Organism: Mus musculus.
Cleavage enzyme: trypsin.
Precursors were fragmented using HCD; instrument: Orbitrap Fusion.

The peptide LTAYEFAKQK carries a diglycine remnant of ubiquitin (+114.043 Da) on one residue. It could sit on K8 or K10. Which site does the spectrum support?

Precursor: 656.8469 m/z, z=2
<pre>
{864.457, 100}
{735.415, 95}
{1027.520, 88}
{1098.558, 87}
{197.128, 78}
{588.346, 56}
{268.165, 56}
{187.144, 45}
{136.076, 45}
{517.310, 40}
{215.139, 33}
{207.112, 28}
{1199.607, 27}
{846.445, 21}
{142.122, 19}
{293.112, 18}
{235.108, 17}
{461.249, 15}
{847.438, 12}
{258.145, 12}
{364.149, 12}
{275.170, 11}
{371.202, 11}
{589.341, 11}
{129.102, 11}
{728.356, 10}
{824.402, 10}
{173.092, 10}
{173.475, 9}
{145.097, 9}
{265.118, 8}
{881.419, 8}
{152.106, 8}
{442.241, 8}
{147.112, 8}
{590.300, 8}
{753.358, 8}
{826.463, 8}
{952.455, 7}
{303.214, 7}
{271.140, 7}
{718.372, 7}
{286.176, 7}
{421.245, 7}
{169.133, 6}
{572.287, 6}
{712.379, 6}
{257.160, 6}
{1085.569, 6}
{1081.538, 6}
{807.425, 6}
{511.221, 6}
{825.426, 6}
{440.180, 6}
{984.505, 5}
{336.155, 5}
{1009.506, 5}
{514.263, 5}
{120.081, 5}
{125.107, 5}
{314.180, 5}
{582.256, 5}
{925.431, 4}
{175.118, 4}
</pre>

The site is K8, and the peptide is written LTAYEFAK[+114.0429]QK. Agreement with y1 at 147.112 and y2 at 275.170 is found for K8 but not for K10.

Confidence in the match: confident
Identified fragments:
m/z 120.081: immonium F
m/z 129.102: y1-H2O
m/z 136.076: immonium Y
m/z 145.097: int(TA-CO)
m/z 147.112: y1
m/z 173.092: int(TA)
m/z 187.144: a2
m/z 197.128: b2-H2O
m/z 207.112: int(AY-CO)
m/z 215.139: b2
m/z 235.108: int(AY)
m/z 257.160: y2-H2O
m/z 258.145: y2-NH3
m/z 265.118: int(YE-CO)
m/z 268.165: b3-H2O
m/z 275.170: y2
m/z 286.176: b3
m/z 293.112: int(YE)
m/z 314.180: int(AK[+114.0429])
m/z 336.155: int(TAY)
m/z 364.149: int(AYE)
m/z 371.202: int(K[+114.0429]Q)
m/z 440.180: int(YEF)
m/z 442.241: int(AK[+114.0429]Q)
m/z 461.249: int(FAK[+114.0429])
m/z 511.221: int(AYEF)
m/z 514.263: y7++
m/z 517.310: y3
m/z 588.346: y4
m/z 735.415: y5
m/z 846.445: y6-H2O
m/z 847.438: y6-NH3
m/z 864.457: y6
m/z 1009.506: y7-H2O
m/z 1027.520: y7
m/z 1081.538: y8-NH3
m/z 1098.558: y8
m/z 1199.607: y9